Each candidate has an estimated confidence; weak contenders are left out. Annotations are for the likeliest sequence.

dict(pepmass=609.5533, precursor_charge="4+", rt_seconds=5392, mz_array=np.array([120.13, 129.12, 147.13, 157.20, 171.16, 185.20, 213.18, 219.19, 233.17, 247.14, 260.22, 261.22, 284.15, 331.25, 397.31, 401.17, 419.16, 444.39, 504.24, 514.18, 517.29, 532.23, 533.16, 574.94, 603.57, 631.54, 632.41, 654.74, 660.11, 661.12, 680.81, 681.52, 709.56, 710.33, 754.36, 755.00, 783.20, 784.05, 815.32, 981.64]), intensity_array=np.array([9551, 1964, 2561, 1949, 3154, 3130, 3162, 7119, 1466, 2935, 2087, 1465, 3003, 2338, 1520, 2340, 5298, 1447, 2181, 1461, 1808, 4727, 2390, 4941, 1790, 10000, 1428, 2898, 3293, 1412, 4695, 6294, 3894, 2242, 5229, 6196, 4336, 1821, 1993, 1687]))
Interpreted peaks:
y1 147.13
y2 260.22
y3 331.25
y4 444.39
y9++ 517.29
y10++ 574.94
y11++ 631.54
y12++ 680.81
y13++ 754.36
b4 419.16
b5 532.23
b8 815.32
y1-H2O 129.12
b4-H2O 401.17
b5-H2O 514.18
a5 504.24
imm. F 120.13
Leading candidate: (ac)-DM(ox)GGLPDALFVIDADHEHIAIK - medium
Precursor neutral mass: 2434.184 Da

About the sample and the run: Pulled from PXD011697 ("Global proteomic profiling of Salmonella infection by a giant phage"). The sample was obtained from Salmonella phage SPN3US. Experimental condition: material: cells; medium: M9CA medium with glucose. Peptides were produced with trypsin as the protease. Mass spectrometer: Orbitrap Fusion Lumos. Low-resolution MS/MS; allow 0.5 m/z on fragment masses.